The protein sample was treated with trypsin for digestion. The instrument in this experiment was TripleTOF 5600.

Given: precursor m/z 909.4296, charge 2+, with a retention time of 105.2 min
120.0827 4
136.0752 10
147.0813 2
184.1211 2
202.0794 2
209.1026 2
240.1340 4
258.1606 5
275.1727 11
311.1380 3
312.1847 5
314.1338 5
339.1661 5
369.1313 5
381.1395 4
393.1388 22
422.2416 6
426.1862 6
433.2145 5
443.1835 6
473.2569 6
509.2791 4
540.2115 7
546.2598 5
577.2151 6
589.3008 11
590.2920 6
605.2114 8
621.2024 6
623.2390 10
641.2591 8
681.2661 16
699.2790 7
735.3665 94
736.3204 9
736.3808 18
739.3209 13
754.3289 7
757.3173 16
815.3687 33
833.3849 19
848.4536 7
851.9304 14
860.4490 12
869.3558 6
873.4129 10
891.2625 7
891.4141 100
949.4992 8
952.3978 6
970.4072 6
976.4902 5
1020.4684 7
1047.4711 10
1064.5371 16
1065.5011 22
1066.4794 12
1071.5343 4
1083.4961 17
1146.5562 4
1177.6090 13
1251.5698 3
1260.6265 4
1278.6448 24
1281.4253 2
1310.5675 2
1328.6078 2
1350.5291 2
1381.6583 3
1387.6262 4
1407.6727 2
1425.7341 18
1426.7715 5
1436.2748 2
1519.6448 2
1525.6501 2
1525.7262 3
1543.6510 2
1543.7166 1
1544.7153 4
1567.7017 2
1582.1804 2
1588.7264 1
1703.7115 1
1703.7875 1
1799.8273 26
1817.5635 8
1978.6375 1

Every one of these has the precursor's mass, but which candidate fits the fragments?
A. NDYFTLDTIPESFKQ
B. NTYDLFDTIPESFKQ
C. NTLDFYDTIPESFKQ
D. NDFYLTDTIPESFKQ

Choose A, NDYFTLDTIPESFKQ. The number of matched b and y ions is 20 for A, 13 for B, 13 for C and 15 for D.

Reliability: high
Fragment annotation: 120.0827 imm(F); 136.0752 imm(Y); 202.0794 a2; 275.1727 y2; 311.1380 internal YF; 314.1338 internal PES; 393.1388 b3; 422.2416 y3; 509.2791 y4; 540.2115 b4; 589.3008 y10++; 623.2390 b5-H2O; 641.2591 b5; 735.3665 y6; 736.3204 b6-H2O; 754.3289 b6; 848.4536 y7; 869.3558 b7; 949.4992 y8; 952.3978 b8-H2O; 970.4072 b8; 1064.5371 y9; 1065.5011 b9-H2O; 1066.4794 b9-NH3; 1083.4961 b9; 1177.6090 y10; 1260.6265 y11-H2O; 1278.6448 y11; 1425.7341 y12; 1543.7166 b13; 1703.7875 y14